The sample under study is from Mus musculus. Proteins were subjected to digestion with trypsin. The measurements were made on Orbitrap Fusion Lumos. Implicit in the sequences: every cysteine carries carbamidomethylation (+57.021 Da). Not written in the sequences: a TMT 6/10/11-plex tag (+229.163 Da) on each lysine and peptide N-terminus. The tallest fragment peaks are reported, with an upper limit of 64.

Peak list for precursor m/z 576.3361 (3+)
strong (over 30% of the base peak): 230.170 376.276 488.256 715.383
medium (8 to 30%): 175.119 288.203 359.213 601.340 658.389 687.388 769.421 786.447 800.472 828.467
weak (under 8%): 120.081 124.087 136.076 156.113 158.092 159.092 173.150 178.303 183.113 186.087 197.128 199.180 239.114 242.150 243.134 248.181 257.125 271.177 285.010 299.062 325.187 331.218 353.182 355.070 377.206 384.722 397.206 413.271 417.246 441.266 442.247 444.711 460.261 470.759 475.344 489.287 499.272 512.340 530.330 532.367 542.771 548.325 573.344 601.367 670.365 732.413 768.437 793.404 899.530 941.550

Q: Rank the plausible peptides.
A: EELNIIQGALELR (confident)

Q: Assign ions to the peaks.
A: 158.092 [y1-NH3]; 175.119 [y1]; 186.087 [internal QG]; 230.170 [intact tag]; 242.150 [internal IQ]; 243.134 [internal EL]; 257.125 [internal QGA]; 271.177 [y2-NH3]; 288.203 [y2]; 331.218 [a1]; 359.213 [b1]; 384.722 [y7-H2O^2]; 417.246 [y3]; 441.266 [y8-H2O^2]; 460.261 [a2]; 488.256 [b2]; 530.330 [y4]; 573.344 [a3]; 601.340 [b3]; 601.367 [y5]; 658.389 [y6]; 687.388 [a4]; 715.383 [b4]; 768.437 [y7-H2O]; 769.421 [y7-NH3]; 786.447 [y7]; 800.472 [a5]; 828.467 [b5]; 899.530 [y8]; 941.550 [b6]

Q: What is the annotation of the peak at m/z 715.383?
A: The annotation at m/z 715.383 is b4, which stands for the first 4 residues (EELN), charge 1+.

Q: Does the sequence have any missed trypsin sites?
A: Count: 0.

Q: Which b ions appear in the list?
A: b1, b2, b3, b4, b5 and b6.

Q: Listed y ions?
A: y1, y2, y3, y4, y5, y6, y7 and y8.